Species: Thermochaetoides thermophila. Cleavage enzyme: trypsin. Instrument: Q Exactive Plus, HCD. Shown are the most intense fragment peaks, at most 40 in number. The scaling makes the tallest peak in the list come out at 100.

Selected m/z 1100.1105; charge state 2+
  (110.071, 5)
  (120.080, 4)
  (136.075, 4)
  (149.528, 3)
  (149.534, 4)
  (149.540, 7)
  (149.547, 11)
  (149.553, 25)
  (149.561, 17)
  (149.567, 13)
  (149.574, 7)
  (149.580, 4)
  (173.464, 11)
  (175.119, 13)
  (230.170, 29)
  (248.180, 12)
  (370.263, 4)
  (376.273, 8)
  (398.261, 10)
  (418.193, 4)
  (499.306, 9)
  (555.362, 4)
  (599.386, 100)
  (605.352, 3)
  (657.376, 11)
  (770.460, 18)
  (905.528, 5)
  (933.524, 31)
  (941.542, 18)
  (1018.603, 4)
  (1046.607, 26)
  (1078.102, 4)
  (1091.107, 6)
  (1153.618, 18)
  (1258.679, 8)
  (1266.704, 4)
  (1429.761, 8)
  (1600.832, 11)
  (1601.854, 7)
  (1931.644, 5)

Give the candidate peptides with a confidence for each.
(+229.16)-PATGTLYLPDINDPTLIR
Conf.: high
Lower-ranked matches: none in contention

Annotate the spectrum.
ion	m/z
imm Y	136.08
y1	175.12
tag ion	230.17
a2	370.26
b2	398.26
b3	499.31
y5	599.39
b5	657.38
b6	770.46
a7	905.53
b7	933.52
y8	941.54
b8	1046.61
p-H2O^2	1091.11
y10	1153.62
b10	1258.68
y11	1266.70
y12	1429.76
b13	1600.83

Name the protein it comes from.
Glycerol-3-phosphate O-acyltransferase-like protein (CTHT_0041240, G0SA73, Chaetomium thermophilum), residues 101 to 118.

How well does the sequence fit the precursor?
With a calculated m/z of 1100.1148, the error comes to -3.9 ppm.

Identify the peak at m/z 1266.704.
Ion: y11. m/z: 1266.704. Corresponds to the last 11 residues (LPDINDPTLIR), charge 1+.